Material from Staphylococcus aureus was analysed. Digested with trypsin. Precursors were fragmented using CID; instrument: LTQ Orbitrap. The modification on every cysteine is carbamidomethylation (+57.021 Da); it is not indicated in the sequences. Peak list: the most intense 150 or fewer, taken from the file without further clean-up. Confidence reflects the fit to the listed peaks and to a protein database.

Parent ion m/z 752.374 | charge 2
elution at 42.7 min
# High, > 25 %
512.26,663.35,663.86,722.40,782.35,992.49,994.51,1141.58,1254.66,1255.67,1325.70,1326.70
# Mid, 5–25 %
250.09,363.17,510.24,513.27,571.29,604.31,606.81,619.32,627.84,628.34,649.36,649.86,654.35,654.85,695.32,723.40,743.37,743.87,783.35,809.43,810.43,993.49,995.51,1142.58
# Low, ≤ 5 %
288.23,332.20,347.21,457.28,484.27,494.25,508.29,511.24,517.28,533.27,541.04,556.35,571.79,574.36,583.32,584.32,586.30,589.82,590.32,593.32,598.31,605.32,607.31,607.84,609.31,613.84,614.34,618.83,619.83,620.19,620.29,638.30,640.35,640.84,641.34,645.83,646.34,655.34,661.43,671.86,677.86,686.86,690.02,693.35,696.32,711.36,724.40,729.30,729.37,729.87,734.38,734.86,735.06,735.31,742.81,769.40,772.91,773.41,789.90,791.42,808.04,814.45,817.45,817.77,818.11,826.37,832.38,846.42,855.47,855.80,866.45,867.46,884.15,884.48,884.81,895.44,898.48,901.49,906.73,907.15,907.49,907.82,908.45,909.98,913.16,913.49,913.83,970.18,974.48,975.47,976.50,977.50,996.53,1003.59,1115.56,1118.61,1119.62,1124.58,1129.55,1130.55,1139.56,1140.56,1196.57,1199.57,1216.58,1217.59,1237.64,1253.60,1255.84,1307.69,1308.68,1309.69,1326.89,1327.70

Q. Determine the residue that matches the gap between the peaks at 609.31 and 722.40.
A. Gap 113.09: leucine or isoleucine (L/I), residue mass 113.08.

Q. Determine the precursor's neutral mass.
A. 1502.733 Da, calculated as (m/z − 1.00728) × 2.

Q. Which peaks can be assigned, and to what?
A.
- 250.09: y(2)+ +AC
- 363.17: y(3)+ +L
- 510.24: y(4)+ +F
- 638.30: y(5)+ +Q
- 695.32: y(6)+ +G
- 782.35: y(7)+ +S
- 895.44: y(8)+ +I
- 992.49: y(9)+ +P
- 1139.56: y(10)+ +F
- 1196.57: y(11)+ +G
- 1253.60: y(12)+ +G
- 512.26: b(5)+
- 609.31: b(6)+ +P
- 722.40: b(7)+ +I
- 809.43: b(8)+ +S
- 866.45: b(9)+ +G
- 994.51: b(10)+ +Q
- 1141.58: b(11)+ +F
- 571.29: b(11)++
- 1254.66: b(12)+ +L
- 627.84: b(12)++
- 1325.70: b(13)+ +A
- 663.35: b(13)++
- 974.48: y(9)-H2O+
- 494.25: b(5)-H2O+
- 791.42: b(8)-H2O+
- 976.50: b(10)-H2O+
- 1237.64: b(12)-NH3+
- 618.83: b(12)-H2O++
- 619.32: b(12)-NH3++
- 1307.69: b(13)-H2O+
- 1308.68: b(13)-NH3+
- 654.35: b(13)-H2O++
- 654.85: b(13)-NH3++
- 484.27: a(5)+
- 743.37: parent-H2O++
- 332.20: int FLA
- 511.24: y(4)+ isotope
- 513.27: b(5)+ isotope
- 571.79: b(11)++ isotope
- 619.83: b(12)-NH3++ isotope
- 628.34: b(12)++ isotope
- 655.34: b(13)-NH3++ isotope
- 663.86: b(13)++ isotope
- 696.32: y(6)+ isotope
- 723.40: b(7)+ isotope
- 724.40: b(7)+ 2nd isotope
- 743.87: parent-H2O++ isotope
- 783.35: y(7)+ isotope
- 810.43: b(8)+ isotope
- 867.46: b(9)+ isotope
- 977.50: b(10)-H2O+ isotope
- 993.49: y(9)+ isotope
- 995.51: b(10)+ isotope
- 1140.56: y(10)+ isotope
- 1142.58: b(11)+ isotope
- 1255.67: b(12)+ isotope
- 1309.69: b(13)-NH3+ isotope
- 1326.70: b(13)+ isotope
- 1327.70: b(13)+ 2nd isotope

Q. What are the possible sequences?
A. {"HLGGFPISGQFLAC": "firm"}

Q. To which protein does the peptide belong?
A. Probable malate:quinone oxidoreductase 2 (mqo2, P65424), residues 262 to 275.

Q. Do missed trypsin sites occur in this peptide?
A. No.

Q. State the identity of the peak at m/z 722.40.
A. m/z 722.40: b(7)+, the first 7 residues (HLGGFPI), charge 1+.